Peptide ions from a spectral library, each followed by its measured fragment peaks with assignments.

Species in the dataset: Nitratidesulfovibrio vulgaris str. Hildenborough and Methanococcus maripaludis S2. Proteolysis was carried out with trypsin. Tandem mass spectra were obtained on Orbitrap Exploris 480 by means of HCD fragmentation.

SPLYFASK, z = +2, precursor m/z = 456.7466
101.071 10
101.107 12 immonium K
102.055 26
104.053 15
110.071 20
120.081 89 immonium F
129.102 196 y1-H2O
130.087 64 y1-NH3
136.076 70 immonium Y
139.087 21
147.113 125 y1
157.097 601 a2
157.133 12
169.134 17
173.128 17
175.119 11
181.134 18
183.149 287 int. PL-CO
185.092 368 b2
185.127 15
185.165 20
195.150 10
197.129 12
199.108 16
201.124 213
201.148 12
201.645 19
211.145 150 int. PL
213.160 12
216.135 70 y2-H2O
219.114 15 int. FA
229.089 11
229.119 493
229.149 11
231.113 18
234.145 263 y2
245.078 30
249.127 12
249.160 70 int. LY-CO
252.170 13
261.157 11
274.188 13
277.121 13
277.156 87 int. LY
280.167 68 b3-H2O
283.141 44
287.172 22 y3-H2O
298.177 128 b3
305.183 258 y3
306.145 20 int. FAS
310.180 31
311.139 79 int. YF
328.188 103
344.145 18
358.161 19
370.198 20
374.208 50 int. PLY
382.177 63 int. YFA
402.281 20
404.225 27 y7-H2O++
413.230 891 y7++
424.225 84 int. LYF
433.246 37 a4
434.241 24 y4-H2O
439.263 12
441.218 14
447.738 52 p-H2O++
448.230 18 p-NH3++
451.198 16
452.252 410 y4
461.239 29 b4
469.210 26 int. YFAS
493.285 13
495.260 31 int. LYFA
505.279 16
506.278 24
521.275 25 int. PLYF
529.745 29
534.302 15
537.271 12
554.293 11
564.297 21
580.310 13 a5
582.291 14
592.312 28 int. PLYFA
597.310 45 y5-H2O
608.312 19 b5
615.315 999 y5
645.317 16
651.347 22 a6
679.346 22 b6
704.381 12
710.390 37 y6-H2O
728.399 978 y6
825.451 128 y7
Probability: 0.99

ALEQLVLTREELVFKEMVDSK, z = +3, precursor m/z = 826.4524
101.071 75 immonium Q
102.056 92 immonium E
110.072 67
120.081 229 immonium F
129.067 57
129.103 500 y1-H2O
130.087 84 y1-NH3
136.076 116
143.118 81
147.113 168 y1
157.134 999 a2
171.114 62
175.120 76
185.129 689 b2
187.145 65 int. LT-CO
215.140 63 int. LT
216.135 99 y2-H2O
234.146 914 y2
240.100 142 int. EQ-H2O
242.152 88 int. QL
243.134 68 int. LE
258.110 206 int. EQ
276.172 75 int. FK
314.173 209 b3
331.199 99
349.174 161 y3
353.183 67 int. LEQ-H2O
371.192 147 int. LEQ
442.231 243 b4
448.241 100 y4
488.252 68 int. KEMV
492.248 146 y8++
510.298 65
527.323 95 a5
541.788 61 y9++
555.316 204 b5
577.337 66 b10++
579.283 185 y5
598.334 106
603.281 87
629.333 75
635.327 80
641.858 114 b11++
654.384 121 b6
690.313 70 y6-H2O
698.399 62 b12++
708.326 319 y6
716.389 97
722.066 76 y18+++
728.396 82
750.344 133
759.076 70
759.411 160
765.082 286 y19+++
802.776 106 y20+++
805.420 93 y13++
818.419 63 y7-H2O
820.785 124 p-NH3+++
821.103 93
821.448 65
836.425 260 y7
841.483 89
845.458 96
855.945 184 y14++
893.528 146
903.507 78
903.987 60
904.491 74
912.486 596 y15++
950.046 86 b16++
953.021 78 y16-H2O++
953.519 121 y16-NH3++
962.022 874 y16++
963.504 88
966.513 78
983.493 428 y8
1009.543 73
1010.050 115 y17-NH3++
1018.565 693 y17++
1030.546 106
1065.585 68
1073.590 60 y18-H2O++
1074.086 188 y18-NH3++
1079.651 64
1082.593 711 y18++
1083.577 380
1084.051 68
1087.612 79
1122.612 328 b19++
1129.605 83
1138.117 135 y19-H2O++
1138.604 175 y19-NH3++
1147.120 680 y19++
1153.628 77
1195.648 81 y10
1282.699 183 b11
1310.741 63
1395.789 145 b12
1494.855 158 b13
1641.935 62 b14
Probability: 0.99

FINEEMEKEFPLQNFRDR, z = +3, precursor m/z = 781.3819
102.055 26 immonium E
104.053 19 immonium M
115.726 33
115.770 18
115.781 36
115.836 18
120.081 429 immonium F
129.103 136
130.087 18
136.076 40
147.113 36
173.129 44
175.119 197 y1
187.144 37
197.129 19
201.124 33
215.140 34
216.099 27 int. NE-CO
226.083 20 int. NE-H2O
228.135 31 int. IN
233.165 673 a2
240.136 29
244.093 95 int. NE
254.151 28
261.160 169 b2
290.148 18 y2
373.136 64 int. NEE
375.203 92 b3
504.252 48 b4
523.282 66 y8++
596.816 121 y9++
613.632 30
650.646 21
652.830 20 y10-NH3++
656.649 28 y15+++
656.982 37 y15+++ isotope
661.337 142 y10++
682.988 25
688.990 54
694.665 265 y16+++
713.923 23
714.419 45
716.873 19 y11-NH3++
717.383 21
725.385 191 y11++
726.685 22
732.360 124 y17+++
736.018 26
745.436 26
764.390 32
770.034 29
772.385 29
772.912 31
775.401 40
775.712 83 p-NH3+++
789.907 175 y12++
799.452 20
842.474 29
846.923 20 y13-NH3++
847.421 24 y13-NH3++ isotope
855.428 312 y13++
899.512 24
910.944 62 y14-H2O++
919.950 293 y14++
943.046 20
955.522 19
964.037 34
971.553 38
975.481 63
975.970 63 y15-NH3++
984.468 243 y15++
1000.066 86
1000.569 115
1002.559 23
1003.527 25
1014.082 19
1023.967 41
1024.485 44
1028.532 48 y8-NH3
1032.519 72
1032.983 288 y16-NH3++
1033.966 105
1035.587 24
1041.496 999 y16++
1042.960 121
1044.590 20
1045.548 20 y8
1046.993 35
1064.103 84
1071.582 20
1084.510 24 b17++
1085.018 43 b17++ isotope
1089.520 22 y17-NH3++
1098.037 70 y17++
1103.528 59
1114.614 26
1115.109 52
1150.522 24 b9
1192.633 18 y9
1286.703 32
Probability: 0.99

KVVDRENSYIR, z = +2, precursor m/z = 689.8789
107.095 35
129.102 347
130.087 43
147.113 54
157.134 40
163.635 45
175.119 404 y1
183.150 85
201.125 35
212.104 80
218.153 38
226.155 46
244.167 140
359.103 113
442.267 98 b4
467.706 221
469.247 584 y7++
472.186 40
474.212 44
486.259 46
502.281 352
503.285 999
504.279 278
546.280 99 b9++
588.825 55
625.291 56
651.348 73
651.676 99
652.339 86 y5
659.857 86
662.419 57
668.868 123
671.368 72
672.296 71
672.853 71
673.353 72
678.340 52
680.336 66
680.871 319 p-H2O++
681.366 970 p-NH3++
683.680 94
684.015 72
781.389 66 y6
863.956 46
864.450 54
883.470 56
892.466 112
892.969 142
907.651 44
920.450 52 y7-NH3
928.490 55 b8
937.492 51 y7
1035.491 59 y8-NH3
1074.536 61 b9-NH3
1091.561 78 b9
1134.565 166 y9-NH3
1176.624 83
1204.635 201 b10
1233.631 62 y10-NH3
1331.318 42
Probability: 0.99